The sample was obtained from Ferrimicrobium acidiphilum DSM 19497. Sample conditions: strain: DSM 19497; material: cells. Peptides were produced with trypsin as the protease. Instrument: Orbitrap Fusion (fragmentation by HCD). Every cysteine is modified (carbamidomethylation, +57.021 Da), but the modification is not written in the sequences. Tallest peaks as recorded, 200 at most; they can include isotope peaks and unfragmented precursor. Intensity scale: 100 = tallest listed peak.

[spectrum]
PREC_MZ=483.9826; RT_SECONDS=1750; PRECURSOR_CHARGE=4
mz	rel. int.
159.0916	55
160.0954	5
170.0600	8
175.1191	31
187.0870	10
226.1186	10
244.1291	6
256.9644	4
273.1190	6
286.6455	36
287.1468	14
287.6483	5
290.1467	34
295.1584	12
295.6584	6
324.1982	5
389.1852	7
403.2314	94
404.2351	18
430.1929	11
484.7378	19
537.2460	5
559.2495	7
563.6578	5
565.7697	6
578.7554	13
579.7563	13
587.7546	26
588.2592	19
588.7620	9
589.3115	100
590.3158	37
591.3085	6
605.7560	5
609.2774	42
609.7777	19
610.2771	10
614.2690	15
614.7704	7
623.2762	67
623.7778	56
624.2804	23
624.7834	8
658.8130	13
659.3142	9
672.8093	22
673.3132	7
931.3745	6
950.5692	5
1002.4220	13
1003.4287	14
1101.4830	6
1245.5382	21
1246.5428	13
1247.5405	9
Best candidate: N[Deamidated]KYEVDHETGAVWLDR - 98%
Modified residues: deamidation on N1
Error: -0.0 ppm
Backbone bonds with an ion: 8 of 15
Protein: Inorganic pyrophosphatase (ppa, A0A0D8FST2)
Protein's organism: Ferrimicrobium acidiphilum
Measured neutral mass: 1931.901 Da
Residues whose order the peaks leave open: N1-K2, Y3-T9
Ion assignments: 159.0916 imm(W); 160.0954 imm(W) isotope; 175.1191 y1; 226.1186 b2-H2O; 244.1291 b2; 273.1190 y2-NH3; 286.6455 y4-NH3++; 287.1468 y4-NH3++ isotope; 287.6483 y4-NH3++ 2nd isotope; 290.1467 y2; 295.1584 y4++; 295.6584 y4++ isotope; 389.1852 b3-H2O; 403.2314 y3; 404.2351 y3 isotope; 559.2495 b9++; 578.7554 b10-H2O++; 587.7546 b10++; 588.2592 b10++ isotope; 588.7620 b10++ 2nd isotope; 589.3115 y4; 590.3158 y4 isotope; 614.2690 b11-H2O++; 614.7704 b11-H2O++ isotope; 623.2762 b11++; 623.7778 b11++ isotope; 624.2804 b11++ 2nd isotope; 624.7834 b11++ 3rd isotope; 672.8093 b12++; 673.3132 b12++ isotope; 1245.5382 b11; 1246.5428 b11 isotope; 1247.5405 b11 2nd isotope